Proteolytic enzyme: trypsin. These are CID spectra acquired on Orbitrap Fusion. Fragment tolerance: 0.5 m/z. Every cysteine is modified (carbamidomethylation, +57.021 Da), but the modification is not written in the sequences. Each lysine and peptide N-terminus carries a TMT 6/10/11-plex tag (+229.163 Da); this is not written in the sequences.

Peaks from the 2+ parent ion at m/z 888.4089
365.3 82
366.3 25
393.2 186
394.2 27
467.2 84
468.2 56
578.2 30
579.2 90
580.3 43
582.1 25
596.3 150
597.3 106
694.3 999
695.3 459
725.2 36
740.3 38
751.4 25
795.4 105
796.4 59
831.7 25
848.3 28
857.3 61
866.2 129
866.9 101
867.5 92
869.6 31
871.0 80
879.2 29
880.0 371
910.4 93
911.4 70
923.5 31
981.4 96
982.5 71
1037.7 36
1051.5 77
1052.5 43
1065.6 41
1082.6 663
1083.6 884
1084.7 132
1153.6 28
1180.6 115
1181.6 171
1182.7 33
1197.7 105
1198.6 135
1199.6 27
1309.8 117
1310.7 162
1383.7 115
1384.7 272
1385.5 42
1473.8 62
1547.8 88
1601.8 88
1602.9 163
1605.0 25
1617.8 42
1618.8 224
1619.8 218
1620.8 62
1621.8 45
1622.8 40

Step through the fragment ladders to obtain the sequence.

Neutral mass 1774.803 Da (precursor m/z 888.4089, 2+).

y fragments, read from the C-terminus, starting with one water and one proton (19.018):
y(n) 467.2: +448.2 = a gap, not read here
y(n) 596.3: +129.1 = E
y(n) 725.2: +128.9 = E
y(n) 910.4: +185.2 = a gap that fits A + N, or G + Q (order open)
y(n) 981.4: +71.0 = A
y(n) 1082.6: +101.2 = T
y(n) 1197.7: +115.1 = D
y(n) 1383.7: +186.0 = W
Subtracting the last y ion from MH+: 392.1 = Y with the terminal +229.16

Series: b; read from: N-terminus; start: a proton (1.007):
b1 393.2: +392.2 = Y with the terminal +229.16
b3 694.3: +301.1 = a gap that fits D + W (order open)
b4 795.4: +101.1 = T
b5 866.2: +70.8 = A
b6 923.5: +57.3 = G
b7 1051.5: +128.0 = Q
b8 1180.6: +129.1 = E
b9 1309.8: +129.2 = E
b11 1601.8: +292.0 = a gap that fits E + Y (order open)
Beyond the last b ion, up to the whole peptide (MH+, less water): 156.0 = R

What the steps support is YWDTAGQEE<292.0>R; they leave the rest open.

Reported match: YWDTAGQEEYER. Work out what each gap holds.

- YE: calculated 292.106, observed 292.0
The whole peptide comes to 1774.800 Da, against 1774.803 measured.

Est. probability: 99%
Fragment ions:
- 467.2: y3
- 596.3: y4
- 725.2: y5
- 910.4: y7
- 981.4: y8
- 1082.6: y9
- 1197.7: y10
- 1383.7: y11
- 393.2: b1
- 694.3: b3
- 795.4: b4
- 866.2: b5
- 923.5: b6
- 1051.5: b7
- 1180.6: b8
- 1309.8: b9
- 1601.8: b11
- 578.2: y4-H2O
- 1065.6: y9-NH3
- 848.3: b5-H2O
- 365.3: a1
- 579.2: b2 or y4-NH3
- 394.2: b1+i
- 695.3: b3+i
- 796.4: b4+i
- 982.5: y8+i
- 1052.5: b7+i